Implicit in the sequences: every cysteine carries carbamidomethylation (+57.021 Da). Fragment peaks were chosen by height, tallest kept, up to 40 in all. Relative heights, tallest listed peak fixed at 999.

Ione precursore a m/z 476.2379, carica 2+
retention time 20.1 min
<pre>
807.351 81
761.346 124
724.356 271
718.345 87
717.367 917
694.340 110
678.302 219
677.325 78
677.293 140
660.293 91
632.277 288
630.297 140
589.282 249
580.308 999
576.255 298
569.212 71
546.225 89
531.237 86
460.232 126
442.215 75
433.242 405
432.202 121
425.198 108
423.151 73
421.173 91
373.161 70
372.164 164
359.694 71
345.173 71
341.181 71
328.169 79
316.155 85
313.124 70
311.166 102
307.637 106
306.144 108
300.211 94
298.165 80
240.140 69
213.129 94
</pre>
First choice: SFHFGTQK, 0.99
PTMs: none
Chemical formula: C44H62N12O12
Explained intensity: 47%
Bond coverage: 5 of 7
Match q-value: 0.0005
Precursor neutral mass: 950.461 Da
Stretches of unproven order: S1-F2, Q7-K8
Interpreted peaks: 580.308 is y5 | 717.367 is y6 | 433.242 is y4 | 576.255 is b5 | 372.164 is b3 | 677.293 is b6 | 432.202 is internal FHF | 306.144 is internal FGT

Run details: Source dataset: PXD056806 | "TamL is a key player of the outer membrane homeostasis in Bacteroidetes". The biological material was derived from Flavobacterium johnsoniae. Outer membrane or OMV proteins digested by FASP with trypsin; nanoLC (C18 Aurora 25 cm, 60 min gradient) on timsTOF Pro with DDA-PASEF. Recorded for this sample: medium: CYE medium. Protease for the digest: trypsin. Instrument | timsTOF Pro.